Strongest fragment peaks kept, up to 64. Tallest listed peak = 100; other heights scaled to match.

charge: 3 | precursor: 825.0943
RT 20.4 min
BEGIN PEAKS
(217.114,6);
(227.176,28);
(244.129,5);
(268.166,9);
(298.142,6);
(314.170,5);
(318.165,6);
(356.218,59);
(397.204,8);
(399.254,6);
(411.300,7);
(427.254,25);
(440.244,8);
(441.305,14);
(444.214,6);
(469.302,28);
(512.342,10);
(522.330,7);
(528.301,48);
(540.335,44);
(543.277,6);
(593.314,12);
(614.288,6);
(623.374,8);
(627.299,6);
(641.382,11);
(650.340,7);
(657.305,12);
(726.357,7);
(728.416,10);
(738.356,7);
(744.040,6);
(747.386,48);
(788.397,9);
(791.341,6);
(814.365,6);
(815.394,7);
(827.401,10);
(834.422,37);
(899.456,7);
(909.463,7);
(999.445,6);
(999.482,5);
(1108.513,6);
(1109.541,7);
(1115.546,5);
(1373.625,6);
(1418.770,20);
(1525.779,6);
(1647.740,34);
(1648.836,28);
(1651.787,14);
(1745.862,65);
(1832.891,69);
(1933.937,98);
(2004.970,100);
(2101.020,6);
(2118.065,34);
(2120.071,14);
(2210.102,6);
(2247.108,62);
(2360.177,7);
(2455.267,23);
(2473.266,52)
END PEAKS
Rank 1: ILELATSPELEAVC[+57.0215]ISPGPSHPR
Confidence: 99%
Modifications: carbamidomethylation on C14; Elemental formula: C108H177N29O35S; Theoretical neutral mass: 2472.2683 Da; Error: -2.9 ppm; Cleavages seen: 12 of 22; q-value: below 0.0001; Observed mass: 2472.261 Da; Residues the ladder does not order: E9-I15, P19-R23
Ions assigned: 593.314 [y5]; 650.340 [y6]; 747.386 [y7]; 834.422 [y8]; 1648.836 [y15]; 1745.862 [y16]; 1832.891 [y17]; 1933.937 [y18]; 2004.970 [y19]; 2118.065 [y20]; 2247.108 [y21]; 2360.177 [y22]; 227.176 [b2]; 356.218 [b3]; 469.302 [b4]; 540.335 [b5]; 641.382 [b6]; 728.416 [b7]; 2101.020 [y20-NH3]; 1115.546 [y21-NH3²⁺]; 522.330 [b5-H2O]; 623.374 [b6-H2O]; 441.305 [a4]; 512.342 [a5]; 2473.266 [p]; 314.170 [int. ELA]; 427.254 [int. LELA]

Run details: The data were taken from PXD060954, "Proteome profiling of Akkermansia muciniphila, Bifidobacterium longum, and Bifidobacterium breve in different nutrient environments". The material is from Akkermansia muciniphila ATCC BAA-835. Experimental condition: strain: ATCC BAA-835; treatment: monoculture; medium: BHI base medium; material: cell pellet; time: 24 h. Digest: trypsin. For these measurements the instrument was timsTOF Pro.